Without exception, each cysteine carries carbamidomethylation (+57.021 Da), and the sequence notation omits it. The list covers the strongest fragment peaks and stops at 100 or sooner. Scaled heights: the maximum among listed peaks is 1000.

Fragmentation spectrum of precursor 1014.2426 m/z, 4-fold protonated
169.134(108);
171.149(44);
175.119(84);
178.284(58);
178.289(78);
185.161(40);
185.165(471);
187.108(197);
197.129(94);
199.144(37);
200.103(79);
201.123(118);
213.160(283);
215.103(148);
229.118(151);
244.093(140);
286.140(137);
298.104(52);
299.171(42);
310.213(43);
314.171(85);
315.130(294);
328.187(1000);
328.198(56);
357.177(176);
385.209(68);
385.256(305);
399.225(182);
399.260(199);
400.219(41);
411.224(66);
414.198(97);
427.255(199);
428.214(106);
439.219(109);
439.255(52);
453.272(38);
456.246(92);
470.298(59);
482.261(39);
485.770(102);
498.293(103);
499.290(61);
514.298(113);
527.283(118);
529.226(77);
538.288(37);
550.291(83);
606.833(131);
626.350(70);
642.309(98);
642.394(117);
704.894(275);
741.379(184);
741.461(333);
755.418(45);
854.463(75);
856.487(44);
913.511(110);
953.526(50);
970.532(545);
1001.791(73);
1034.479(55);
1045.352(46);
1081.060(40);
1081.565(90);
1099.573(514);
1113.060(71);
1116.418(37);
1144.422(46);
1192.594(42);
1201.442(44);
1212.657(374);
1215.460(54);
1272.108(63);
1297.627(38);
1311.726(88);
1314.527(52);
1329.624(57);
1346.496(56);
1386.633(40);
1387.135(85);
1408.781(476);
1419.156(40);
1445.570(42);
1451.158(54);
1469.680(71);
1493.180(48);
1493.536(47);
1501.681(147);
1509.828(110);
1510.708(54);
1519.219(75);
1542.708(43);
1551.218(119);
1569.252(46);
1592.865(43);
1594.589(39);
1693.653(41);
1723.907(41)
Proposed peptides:
* LVDVAQDLVVTEDDCGTHEGIMM(+15.99)TPVIEGGDVKEPLR	0.50
* LVDVAQDLVVTEDDCGTHEGIM(+15.99)MTPVIEGGDVKEPLR	0.50
Protein: DNA-directed RNA polymerase subunit beta' (rpoC, P0A8T8)
Residues: 800-836
Species: Escherichia coli
Assignments, taking the likeliest candidate: 175.12: y(1) | 385.26: y(3) | 514.30: y(4) | 642.39: y(5) | 741.46: y(6) | 856.49: y(7) | 913.51: y(8) | 970.53: y(9) | 485.77: y(9)++ | 1099.57: y(10) | 550.29: y(10)++ | 1212.66: y(11) | 606.83: y(11)++ | 1311.73: y(12) | 1408.78: y(13) | 704.89: y(13)++ | 1509.83: y(14) | 755.42: y(14)++ | 1386.63: y(25)++ | 1451.16: y(26)++ | 1501.68: y(27)++ | 1551.22: y(28)++ | 1034.48: y(28)+++ | 213.16: b(2) | 328.19: b(3) | 427.26: b(4) | 498.29: b(5) | 626.35: b(6) | 741.38: b(7) | 854.46: b(8) | 953.53: b(9) | 1542.71: b(28)++ | 1081.57: y(10)-H2O | 1592.87: y(15)-CH4SO | 1723.91: y(16)-CH4SO | 1419.16: y(26)-CH4SO++ | 1493.18: y(27)-NH3++ | 1519.22: y(28)-CH4SO++ | 1469.68: b(27)-NH3++ | 185.17: a(2) | 399.26: a(4) | 470.30: a(5) | 169.13: internal PV-CO | 171.15: internal VV-CO | 187.11: internal VD-CO | 197.13: internal PV | 199.14: internal VV | 200.10: internal AQ | 201.12: internal VT | 215.10: internal VD | 229.12: internal DL | 244.09: internal QD | 286.14: internal DVA | 299.17: internal VAQ | 310.21: internal PVI | 314.17: internal VDV | 315.13: internal AQD | 357.18: internal QDL | 385.21: internal VDVA | 399.23: internal VIEG | 400.22: internal GDVK | 414.20: internal DVAQ | 428.21: internal AQDL | 439.26: internal PVIE | 456.25: internal QDLV | 1387.14: y(25)++ M+1

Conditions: Species sampled: Escherichia coli. The study develops and validates false-discovery-rate estimation for protein-protein interactions identified by crosslinking mass spectrometry in E. coli. In this dataset, complexes affinity-purified from E. coli K12 strains with endogenously SPA-tagged RpoB, NusG or YacL were crosslinked with the photoactivatable crosslinker sulfo-SDA. Crosslinked peptides were separated by size exclusion and acquired per fraction in duplicate injections to map the binding site of YacL on RNA polymerase. Sample conditions: run type: fraction series; strain: K12; material: affinity pull-down eluate from cell lysate; genotype: SPA-tagged yacL; treatment: anti-FLAG pull-down, bait YacL; extract: sulfo-SDA crosslinked tryptic peptides, peptide size exclusion fraction; fraction: SEC fraction 06. Protease used: trypsin. The experiment used Orbitrap Fusion Lumos as its mass spectrometer.